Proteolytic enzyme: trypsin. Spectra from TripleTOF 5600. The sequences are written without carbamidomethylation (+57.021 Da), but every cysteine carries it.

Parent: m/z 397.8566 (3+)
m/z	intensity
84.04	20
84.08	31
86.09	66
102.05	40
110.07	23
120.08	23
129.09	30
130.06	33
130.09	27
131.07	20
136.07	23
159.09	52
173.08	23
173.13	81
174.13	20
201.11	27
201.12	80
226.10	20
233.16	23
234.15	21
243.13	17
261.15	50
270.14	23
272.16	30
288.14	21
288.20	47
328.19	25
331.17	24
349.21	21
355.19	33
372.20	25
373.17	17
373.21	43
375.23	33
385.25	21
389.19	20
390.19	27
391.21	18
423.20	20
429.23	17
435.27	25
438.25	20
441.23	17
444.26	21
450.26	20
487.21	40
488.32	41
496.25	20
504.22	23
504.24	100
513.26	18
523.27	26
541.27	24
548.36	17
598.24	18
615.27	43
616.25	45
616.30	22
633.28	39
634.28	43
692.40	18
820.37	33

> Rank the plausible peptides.
* SLATWENENK 99%

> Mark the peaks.
imm(L/I) 86.09 | imm(E) 102.05 | a2 173.13 | b2 201.12 | y2 261.15 | b3 272.16 | b4-18 355.19 | y3-17 373.17 | b4 373.21 | y3 390.19 | y4-17 487.21 | y4 504.24 | b5-18 541.27 | y5-18 615.27 | y5-17 616.25 | y5 633.28

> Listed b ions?
b2, b3 and b4.